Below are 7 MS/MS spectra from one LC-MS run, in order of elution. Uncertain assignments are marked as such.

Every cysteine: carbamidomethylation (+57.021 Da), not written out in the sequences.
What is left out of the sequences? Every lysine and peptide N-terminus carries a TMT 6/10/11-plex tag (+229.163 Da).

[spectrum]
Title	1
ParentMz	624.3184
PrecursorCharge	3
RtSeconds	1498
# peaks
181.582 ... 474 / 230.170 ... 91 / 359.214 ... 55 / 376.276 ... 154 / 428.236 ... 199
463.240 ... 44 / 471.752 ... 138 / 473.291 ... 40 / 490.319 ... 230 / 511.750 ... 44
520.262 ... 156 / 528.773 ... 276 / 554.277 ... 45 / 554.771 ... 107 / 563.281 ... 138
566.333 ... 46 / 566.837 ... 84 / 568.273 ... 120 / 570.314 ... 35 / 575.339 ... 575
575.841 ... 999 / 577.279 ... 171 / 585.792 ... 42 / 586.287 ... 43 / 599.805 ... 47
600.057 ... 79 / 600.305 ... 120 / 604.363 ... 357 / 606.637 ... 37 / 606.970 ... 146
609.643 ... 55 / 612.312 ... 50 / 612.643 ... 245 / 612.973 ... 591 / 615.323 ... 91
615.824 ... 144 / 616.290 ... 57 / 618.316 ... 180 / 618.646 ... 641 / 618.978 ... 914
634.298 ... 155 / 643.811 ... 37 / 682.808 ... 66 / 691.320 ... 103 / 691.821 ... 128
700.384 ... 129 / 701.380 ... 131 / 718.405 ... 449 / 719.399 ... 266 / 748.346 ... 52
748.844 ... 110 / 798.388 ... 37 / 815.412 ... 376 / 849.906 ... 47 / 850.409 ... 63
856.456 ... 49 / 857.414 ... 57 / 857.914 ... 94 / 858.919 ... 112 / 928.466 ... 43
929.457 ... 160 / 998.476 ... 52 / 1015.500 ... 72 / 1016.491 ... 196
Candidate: ENINN(deam)NSHNNNK
Confidence: secure, 99%
Modified residues: deamidation on N5
Molecular formula: C70[13C]8H125N23[15N]2O28
From protein: Polyadenylate-binding protein-interacting protein 1, putative (PF3D7_1107300, Q8IIS9)
Order not shown by the fragments: N2-N4
Matched peaks: 376.276 is y1 | 490.319 is y2 | 604.363 is y3 | 718.405 is y4 | 428.236 is y5 2+ | 471.752 is y6 2+ | 528.773 is y7 2+ | 586.287 is y8 2+ | 359.214 is b1 | 700.384 is b4 | 815.412 is b5 | 929.457 is b6 | 1016.491 is b7 | 577.279 is b8 2+ | 634.298 is b9 2+ | 691.320 is b10 2+ | 748.346 is b11 2+ | 473.291 is y2-NH3 | 701.380 is y4-NH3 | 463.240 is y6-NH3 2+ | 520.262 is y7-NH3 2+ | 798.388 is b5-NH3 | 998.476 is b7-H2O | 568.273 is b8-H2O 2+ | 682.808 is b10-NH3 2+ | 618.316 is precursor-H2O 3+ | 618.646 is precursor-NH3 3+ | 230.170 is tag ion | 618.978 is precursor-NH3 3+ isotope | 691.821 is b10 2+ isotope

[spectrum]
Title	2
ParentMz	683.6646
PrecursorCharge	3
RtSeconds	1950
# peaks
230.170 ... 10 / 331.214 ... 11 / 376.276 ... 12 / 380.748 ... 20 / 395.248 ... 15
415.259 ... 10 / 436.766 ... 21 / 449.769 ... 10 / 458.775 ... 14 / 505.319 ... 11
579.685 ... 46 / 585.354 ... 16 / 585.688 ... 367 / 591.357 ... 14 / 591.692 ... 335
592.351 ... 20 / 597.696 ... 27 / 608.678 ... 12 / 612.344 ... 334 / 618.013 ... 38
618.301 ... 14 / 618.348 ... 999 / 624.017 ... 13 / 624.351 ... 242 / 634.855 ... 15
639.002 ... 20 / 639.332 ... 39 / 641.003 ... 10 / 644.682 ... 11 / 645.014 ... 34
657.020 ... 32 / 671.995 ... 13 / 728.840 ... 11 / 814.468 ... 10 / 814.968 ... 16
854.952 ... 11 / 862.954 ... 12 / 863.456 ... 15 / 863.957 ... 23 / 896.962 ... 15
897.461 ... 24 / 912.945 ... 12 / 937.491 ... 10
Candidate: S(ph)NKS(ph)SS(ph)VREK
Confidence: favoured, 70%
Not ruled out: S(ph)NKS(ph)S(ph)SVREK (outside chance, 10%)
Positional isomers that this scan does not fully resolve.
Matched peaks for the leading candidate: 376.276 is y1 | 505.319 is y2 | 331.214 is y3 2+ | 380.748 is y4 2+ | 415.259 is y5-H3PO4 2+ | 458.775 is y6-H3PO4 2+ | 937.491 is b4-H3PO4 | 230.170 is tag ion

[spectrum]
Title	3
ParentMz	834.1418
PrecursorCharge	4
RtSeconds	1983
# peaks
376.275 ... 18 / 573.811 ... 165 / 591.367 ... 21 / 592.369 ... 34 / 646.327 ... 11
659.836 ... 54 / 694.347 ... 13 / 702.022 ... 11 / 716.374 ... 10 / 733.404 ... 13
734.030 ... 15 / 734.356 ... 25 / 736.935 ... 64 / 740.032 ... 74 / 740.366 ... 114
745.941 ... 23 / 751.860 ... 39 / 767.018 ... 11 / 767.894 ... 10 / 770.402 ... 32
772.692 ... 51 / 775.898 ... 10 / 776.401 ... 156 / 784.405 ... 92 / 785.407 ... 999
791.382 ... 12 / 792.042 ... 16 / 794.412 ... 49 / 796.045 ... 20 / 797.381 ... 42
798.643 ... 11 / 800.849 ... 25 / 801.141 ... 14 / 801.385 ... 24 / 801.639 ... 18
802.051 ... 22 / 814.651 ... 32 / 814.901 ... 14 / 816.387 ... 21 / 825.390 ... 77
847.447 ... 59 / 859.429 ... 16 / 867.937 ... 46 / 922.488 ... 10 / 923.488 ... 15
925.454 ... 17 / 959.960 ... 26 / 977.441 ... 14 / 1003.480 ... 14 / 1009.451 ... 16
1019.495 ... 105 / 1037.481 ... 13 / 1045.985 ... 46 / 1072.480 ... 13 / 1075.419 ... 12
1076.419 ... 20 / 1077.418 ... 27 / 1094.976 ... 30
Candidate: SNENKN(deam)GDS(ph)DENKNGDNNENK
Confidence: uncertain, 60%
Matched peaks: 376.275 is y1 | 733.404 is y4 | 847.447 is y5 | 1019.495 is y7 | 573.811 is b6 2+ | 659.836 is b8 2+ | 800.849 is b10 2+ | 734.356 is b13 3+ | 716.374 is y4-NH3 | 794.412 is y10-NH3 2+ | 694.347 is b9-H3PO4 2+ | 751.860 is b10-H3PO4 2+ | 816.387 is b11-H3PO4 2+

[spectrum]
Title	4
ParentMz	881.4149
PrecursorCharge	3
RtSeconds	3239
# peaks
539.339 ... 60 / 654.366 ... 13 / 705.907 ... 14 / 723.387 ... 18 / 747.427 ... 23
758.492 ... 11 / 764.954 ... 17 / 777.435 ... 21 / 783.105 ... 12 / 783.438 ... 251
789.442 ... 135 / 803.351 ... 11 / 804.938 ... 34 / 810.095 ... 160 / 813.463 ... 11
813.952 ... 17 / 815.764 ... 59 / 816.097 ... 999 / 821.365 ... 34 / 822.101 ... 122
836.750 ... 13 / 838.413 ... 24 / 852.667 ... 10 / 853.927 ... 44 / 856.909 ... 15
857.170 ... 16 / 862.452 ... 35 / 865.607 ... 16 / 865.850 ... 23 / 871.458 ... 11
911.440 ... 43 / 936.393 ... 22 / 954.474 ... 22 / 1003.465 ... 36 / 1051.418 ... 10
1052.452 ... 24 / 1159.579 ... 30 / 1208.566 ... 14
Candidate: GKNS(ph)QKT(ph)DDS(ph)DYK
Confidence: secure, 98%
Modified residues: phosphorylation on S4, phosphorylation on T7 and phosphorylation on S10
Molecular formula: C92[13C]16H179N22[15N]4O43P3
From protein: Uncharacterized protein (PF3D7_0924100, Q8I2R6)
Order not shown by the fragments: G1-N3, S4-K6, Y12-K13
Matched peaks: 539.339 is y2 | 654.366 is y3 | 821.365 is y4 | 936.393 is y5 | 1051.418 is y6 | 758.492 is b3 | 705.907 is b6 2+ | 853.927 is b8 2+ | 911.440 is b9 2+ | 1052.452 is b11 2+ | 723.387 is y4-H3PO4 | 803.351 is y4-H2O | 838.413 is y5-H3PO4 | 747.427 is b7-H3PO4 2+ | 804.938 is b8-H3PO4 2+ | 862.452 is b9-H3PO4 2+ | 1003.465 is b11-H3PO4 2+

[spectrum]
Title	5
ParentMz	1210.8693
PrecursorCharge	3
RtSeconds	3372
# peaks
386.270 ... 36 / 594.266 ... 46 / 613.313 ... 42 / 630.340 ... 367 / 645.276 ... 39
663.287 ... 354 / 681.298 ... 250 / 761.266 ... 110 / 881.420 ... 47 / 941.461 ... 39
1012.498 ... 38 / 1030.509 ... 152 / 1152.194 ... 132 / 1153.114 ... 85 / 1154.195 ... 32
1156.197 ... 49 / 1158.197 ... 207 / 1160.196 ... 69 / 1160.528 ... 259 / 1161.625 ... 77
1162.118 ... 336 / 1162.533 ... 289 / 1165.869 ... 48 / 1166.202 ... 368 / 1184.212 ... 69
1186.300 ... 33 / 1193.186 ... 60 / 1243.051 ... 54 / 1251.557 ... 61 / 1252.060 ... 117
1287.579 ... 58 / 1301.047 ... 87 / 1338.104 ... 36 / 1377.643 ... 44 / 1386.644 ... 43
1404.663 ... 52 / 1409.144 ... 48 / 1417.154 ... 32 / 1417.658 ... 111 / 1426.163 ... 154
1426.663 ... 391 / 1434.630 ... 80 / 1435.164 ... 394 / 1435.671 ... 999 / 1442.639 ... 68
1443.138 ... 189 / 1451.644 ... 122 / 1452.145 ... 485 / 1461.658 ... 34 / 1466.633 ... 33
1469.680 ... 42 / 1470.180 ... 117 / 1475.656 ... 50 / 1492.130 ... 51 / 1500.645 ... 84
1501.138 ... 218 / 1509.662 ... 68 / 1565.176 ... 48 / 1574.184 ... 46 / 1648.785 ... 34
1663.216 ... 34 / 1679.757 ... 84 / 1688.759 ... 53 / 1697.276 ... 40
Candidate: REDNNTAPYNSGVNLSSSSNFRNDS(ph)SSNMR at M+1
Confidence: uncertain, 50%
Not ruled out: REDNNTAPYNSGVNLSSSSNFRNDSSS(ph)NMR at M+1 (outside chance, 10%); REDNNTAPYNSGVNLSSSSNFRNDSS(ph)SNMR at M+1 (outside chance, 10%)
Positional isomers that this scan does not fully resolve.
Matched peaks for the leading candidate: 594.266 is y5 | 761.266 is y6 | 386.270 is b1 | 630.340 is b3 | 1030.509 is b7 | 1404.663 is b10 | 881.420 is b14 2+ | 1377.643 is b23 2+ | 1435.164 is b24 2+ | 663.287 is y6-H3PO4 | 1251.557 is y23-H3PO4 2+ | 1451.644 is y27-H3PO4 2+ | 613.313 is b3-NH3 | 941.461 is b6-H2O | 1012.498 is b7-H2O | 1386.644 is b10-H2O | 1160.528 is b20-NH3 2+ | 1426.163 is b24-H2O 2+ | 1426.663 is b24-NH3 2+ | 1469.680 is b25-H3PO4 2+ | 1509.662 is b25-H2O 2+ | 1252.060 is y23-H3PO4 2+ isotope | 1435.671 is b24 2+ isotope | 1452.145 is y27-H3PO4 2+ isotope | 1470.180 is b25-H3PO4 2+ isotope

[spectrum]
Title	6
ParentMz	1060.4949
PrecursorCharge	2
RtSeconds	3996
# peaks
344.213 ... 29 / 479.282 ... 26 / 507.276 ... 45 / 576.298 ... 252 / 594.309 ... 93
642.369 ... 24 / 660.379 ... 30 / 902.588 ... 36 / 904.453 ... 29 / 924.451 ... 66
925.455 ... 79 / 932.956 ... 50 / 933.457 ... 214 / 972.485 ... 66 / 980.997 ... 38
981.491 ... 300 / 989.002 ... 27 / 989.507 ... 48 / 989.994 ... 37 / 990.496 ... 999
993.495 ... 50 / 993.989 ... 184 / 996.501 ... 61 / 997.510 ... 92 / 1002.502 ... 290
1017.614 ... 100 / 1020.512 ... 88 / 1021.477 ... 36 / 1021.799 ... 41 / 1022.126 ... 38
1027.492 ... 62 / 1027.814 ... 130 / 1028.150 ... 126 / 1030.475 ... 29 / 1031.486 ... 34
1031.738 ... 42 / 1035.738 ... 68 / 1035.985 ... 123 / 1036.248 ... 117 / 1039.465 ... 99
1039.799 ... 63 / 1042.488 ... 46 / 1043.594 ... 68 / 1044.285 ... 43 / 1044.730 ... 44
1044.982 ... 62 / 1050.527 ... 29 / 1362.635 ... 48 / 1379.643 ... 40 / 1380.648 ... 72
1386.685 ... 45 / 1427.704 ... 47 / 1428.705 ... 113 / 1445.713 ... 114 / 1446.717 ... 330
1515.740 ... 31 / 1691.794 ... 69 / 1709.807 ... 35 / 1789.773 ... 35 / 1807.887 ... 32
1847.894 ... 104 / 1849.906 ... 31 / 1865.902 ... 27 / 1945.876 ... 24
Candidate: NYSPPNFSNES(ph)IERR at M+1
Confidence: uncertain, 50%
Not ruled out: NYS(ph)PPNFSNESIERR at M+1 (outside chance, 15%); NYSPPNFS(ph)NESIERR at M+1 (outside chance, 5%)
Positional isomers that this scan does not fully resolve.
Matched peaks for the leading candidate: 344.213 is b1 | 507.276 is b2 | 594.309 is b3 | 1379.643 is b10 | 642.369 is y5-H3PO4 | 972.485 is y8-H3PO4 | 1427.704 is y12-H3PO4 | 576.298 is b3-H2O | 1362.635 is b10-NH3 | 479.282 is a2 | 1380.648 is b10 isotope | 1428.705 is y12-H3PO4 isotope

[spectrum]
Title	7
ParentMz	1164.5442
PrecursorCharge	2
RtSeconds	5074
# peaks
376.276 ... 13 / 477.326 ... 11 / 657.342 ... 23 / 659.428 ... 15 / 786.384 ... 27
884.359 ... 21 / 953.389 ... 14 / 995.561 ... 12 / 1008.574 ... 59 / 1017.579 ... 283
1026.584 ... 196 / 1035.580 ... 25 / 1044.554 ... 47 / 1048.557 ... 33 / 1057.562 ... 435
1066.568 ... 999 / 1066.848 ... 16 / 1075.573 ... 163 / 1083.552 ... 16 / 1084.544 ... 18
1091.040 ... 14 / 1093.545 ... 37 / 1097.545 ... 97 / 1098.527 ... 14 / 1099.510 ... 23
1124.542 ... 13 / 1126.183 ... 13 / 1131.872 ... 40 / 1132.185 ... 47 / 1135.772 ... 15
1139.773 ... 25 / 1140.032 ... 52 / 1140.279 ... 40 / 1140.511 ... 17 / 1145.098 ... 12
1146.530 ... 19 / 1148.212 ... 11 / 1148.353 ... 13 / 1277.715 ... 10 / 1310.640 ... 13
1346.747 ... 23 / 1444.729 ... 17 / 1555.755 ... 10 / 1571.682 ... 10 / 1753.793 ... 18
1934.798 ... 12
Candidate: T(ph)ENTES(ph)KYS(ph)LTK
Confidence: uncertain, 55%
Not ruled out: TENT(ph)ES(ph)KYS(ph)LTK (outside chance, 30%)
Positional isomers that this scan does not fully resolve.
From protein: Nucleoside transporter 2 (PF3D7_0824400, Q8IB78)
Matched peaks for the leading candidate: 376.276 is y1 | 477.326 is y2 | 1277.715 is y6 | 1444.729 is y7 | 884.359 is b5 | 1571.682 is b8 | 659.428 is y4-H3PO4 | 1346.747 is y7-H3PO4 | 1555.755 is y8-H2O | 657.342 is b4-H3PO4 | 786.384 is b5-H3PO4 | 953.389 is b6-H3PO4 | 1310.640 is b7-H3PO4 | 1753.793 is b10-H3PO4 | 1934.798 is b11-H2O

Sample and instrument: Species sampled: Plasmodium falciparum 3D7. The study examines the role of the calcium-dependent phosphatase PP7 in asexual blood-stage Plasmodium falciparum using a rapamycin-inducible DiCre gene disruption line. Schizonts from vehicle (DMSO) and rapamycin-treated PP7-HA:loxP parasites (five replicates each) were pooled into one TMT10plex set for phosphoproteomics, so each run mixes both conditions. The sample: strain: 3D7 DiCre PP7-HA:loxP; material: schizonts (saponin-lysed parasite pellet); medium: RPMI 1640 with Albumax II in human erythrocytes; extract: SMOAC phosphopeptide enrichment, basic reversed-phase fractionation; tmt channels: vehicle (DMSO) vs rapamycin-induced PP7 disruption, 5 each; fraction: fraction 4. The sample was digested using trypsin. How were the spectra acquired? On Orbitrap Eclipse, using CID.